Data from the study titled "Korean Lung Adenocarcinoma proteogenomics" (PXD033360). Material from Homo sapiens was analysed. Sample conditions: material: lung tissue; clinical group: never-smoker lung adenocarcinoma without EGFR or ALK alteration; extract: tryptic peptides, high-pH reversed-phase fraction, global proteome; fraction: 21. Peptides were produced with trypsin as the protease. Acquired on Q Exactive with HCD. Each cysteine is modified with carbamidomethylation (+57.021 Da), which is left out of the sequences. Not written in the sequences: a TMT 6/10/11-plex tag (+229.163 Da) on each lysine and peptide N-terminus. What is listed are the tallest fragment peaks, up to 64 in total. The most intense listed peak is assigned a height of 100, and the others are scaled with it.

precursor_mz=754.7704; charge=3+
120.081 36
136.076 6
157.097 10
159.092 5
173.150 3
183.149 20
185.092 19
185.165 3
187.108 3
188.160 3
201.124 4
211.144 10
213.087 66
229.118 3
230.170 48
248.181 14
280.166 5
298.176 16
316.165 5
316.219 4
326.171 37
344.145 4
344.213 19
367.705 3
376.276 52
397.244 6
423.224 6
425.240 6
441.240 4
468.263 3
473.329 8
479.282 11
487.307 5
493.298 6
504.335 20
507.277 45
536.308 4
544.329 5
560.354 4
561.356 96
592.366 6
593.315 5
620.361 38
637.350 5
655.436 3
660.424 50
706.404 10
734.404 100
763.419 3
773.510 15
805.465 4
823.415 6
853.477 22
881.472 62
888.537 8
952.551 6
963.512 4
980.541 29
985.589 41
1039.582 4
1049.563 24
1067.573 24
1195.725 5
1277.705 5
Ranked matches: {"NYLNFVSPLPDIVGQK": "99%"}
Theoretical neutral mass: 2261.2825 Da | Error: +3.0 ppm | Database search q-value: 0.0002 | Precursor neutral mass: 2261.289 Da | Order not fixed by the main ion series: P8-L9
Interpreted peaks:
ion	m/z
y1	376.276
y2	504.335
y3	561.356
y4	660.424
y5	773.510
y6	888.537
y7	985.589
y7++	493.298
y9	1195.725
b1	344.213
b2	507.277
b3	620.361
b4	734.404
b5	881.472
b6	980.541
b7	1067.573
b9	1277.705
y2-NH3	487.307
y3-NH3	544.329
b6-NH3	963.512
b7-H2O	1049.563
a1	316.219
a2	479.282
a3	592.366
a4	706.404
a5	853.477
a6	952.551
a7	1039.582
int VG	157.097
int PL-CO	183.149
int SP	185.092
int VS	187.108
int DI-CO	201.124
int PL	211.144
int PD	213.087
int DI	229.118
int SPL-H2O	280.166
int SPL	298.176
int LPD	326.171
int VSPL	397.244
int PLPD	423.224
int PDIV	425.240
int PLPDI	536.308
immonium F	120.081
immonium Y	136.076
intact tag	230.170